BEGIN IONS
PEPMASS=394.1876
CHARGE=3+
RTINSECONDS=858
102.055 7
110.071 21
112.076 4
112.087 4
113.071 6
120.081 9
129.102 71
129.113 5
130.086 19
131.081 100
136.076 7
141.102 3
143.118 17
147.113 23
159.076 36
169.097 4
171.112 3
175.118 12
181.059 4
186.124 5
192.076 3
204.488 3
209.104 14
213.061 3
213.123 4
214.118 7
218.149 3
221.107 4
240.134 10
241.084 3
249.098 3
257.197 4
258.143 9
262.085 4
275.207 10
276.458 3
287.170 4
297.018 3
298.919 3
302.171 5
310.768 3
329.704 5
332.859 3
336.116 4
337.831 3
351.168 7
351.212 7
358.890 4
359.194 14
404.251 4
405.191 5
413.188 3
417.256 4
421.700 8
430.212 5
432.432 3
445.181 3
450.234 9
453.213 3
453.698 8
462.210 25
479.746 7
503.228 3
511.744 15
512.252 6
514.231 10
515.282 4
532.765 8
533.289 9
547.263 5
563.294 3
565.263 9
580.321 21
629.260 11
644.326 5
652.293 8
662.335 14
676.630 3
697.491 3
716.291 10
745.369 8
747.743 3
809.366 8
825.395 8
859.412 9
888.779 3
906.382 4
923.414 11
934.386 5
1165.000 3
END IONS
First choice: SAVNM(ox)EEEKK (99%)
Theoretical neutral mass: 1179.5442 Da
Precursor error: -2.7 ppm
Intensity explained: 59%
What each peak is:
- 147.11: y1
- 275.21: y2
- 404.25: y3
- 533.29: y4
- 662.34: y5
- 809.37: y6
- 405.19: y6^2+
- 923.41: y7
- 462.21: y7^2+
- 511.74: y8^2+
- 547.26: y9^2+
- 159.08: b2
- 258.14: b3
- 129.10: y1-H2O
- 130.09: y1-NH3
- 257.20: y2-H2O
- 515.28: y4-H2O
- 644.33: y5-H2O
- 745.37: y6-CH4SO
- 859.41: y7-CH4SO
- 906.38: y7-NH3
- 430.21: y7-CH4SO^2+
- 453.70: y7-NH3^2+
- 479.75: y8-CH4SO^2+
- 503.23: y8-NH3^2+
- 240.13: b3-H2O
- 131.08: a2
- 143.12: internal-AV-CO
- 171.11: internal-AV
- 186.12: internal-VN-CO
- 214.12: internal-VN
- 262.09: internal-NM(ox)
- 102.06: immonium E

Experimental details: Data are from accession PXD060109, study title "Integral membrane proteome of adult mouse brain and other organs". Source organism: Mus musculus. Conditions of this sample: genotype: wild type; material: spleen; extract: integral membrane fraction (carbonate-extracted); time: adult. The digest was prepared with trypsin.